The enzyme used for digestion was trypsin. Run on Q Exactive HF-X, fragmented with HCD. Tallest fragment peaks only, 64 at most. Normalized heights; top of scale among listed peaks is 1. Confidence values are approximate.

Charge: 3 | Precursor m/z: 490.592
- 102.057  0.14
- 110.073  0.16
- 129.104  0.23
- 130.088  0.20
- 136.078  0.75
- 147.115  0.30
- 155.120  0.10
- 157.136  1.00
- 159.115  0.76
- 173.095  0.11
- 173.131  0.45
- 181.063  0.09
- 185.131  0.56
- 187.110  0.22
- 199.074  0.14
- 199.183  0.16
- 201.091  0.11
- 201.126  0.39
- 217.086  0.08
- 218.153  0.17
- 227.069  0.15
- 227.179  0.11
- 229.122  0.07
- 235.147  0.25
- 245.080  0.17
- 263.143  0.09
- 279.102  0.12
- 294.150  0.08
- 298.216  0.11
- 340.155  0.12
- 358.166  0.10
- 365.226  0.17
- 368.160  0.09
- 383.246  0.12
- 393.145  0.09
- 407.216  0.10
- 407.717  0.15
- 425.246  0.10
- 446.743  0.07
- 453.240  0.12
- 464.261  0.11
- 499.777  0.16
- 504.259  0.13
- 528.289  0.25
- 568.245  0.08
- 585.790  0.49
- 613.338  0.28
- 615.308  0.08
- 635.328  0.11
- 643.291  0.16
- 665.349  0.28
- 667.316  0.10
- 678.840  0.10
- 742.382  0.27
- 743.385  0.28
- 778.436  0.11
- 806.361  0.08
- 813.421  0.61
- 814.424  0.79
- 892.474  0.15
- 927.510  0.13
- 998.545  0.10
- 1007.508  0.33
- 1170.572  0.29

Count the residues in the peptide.
12 residues long.

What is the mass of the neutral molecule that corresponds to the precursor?
Multiplying (m/z − 1.00728) by 3 gives a neutral mass of 1468.754 Da.

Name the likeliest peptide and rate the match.
LSVYDNLHYFAK
Confidence: 99%
Close rivals: none in contention

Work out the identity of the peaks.
110.073	imm(H)
129.104	y(1)-H2O
130.088	y(1)-NH3
136.078	imm(Y)
147.115	y(1)
173.131	a(2)
201.126	b(2)
218.153	y(2)
365.226	y(3)
393.145	YDN internal
446.743	y(7)++
504.259	y(8)++
528.289	y(4)
585.790	y(9)++
635.328	y(10)++
665.349	y(5)
678.840	y(11)++
778.436	y(6)
892.474	y(7)
1007.508	y(8)
1170.572	y(9)
Likely co-fragmented peptide: EDLLAIAETEHVK/3 at m/z 489.94, with b(2) 245.080, b(3) 358.166, y(3) 383.246, y(5) 613.338, y(6) 742.382, y(7) 813.421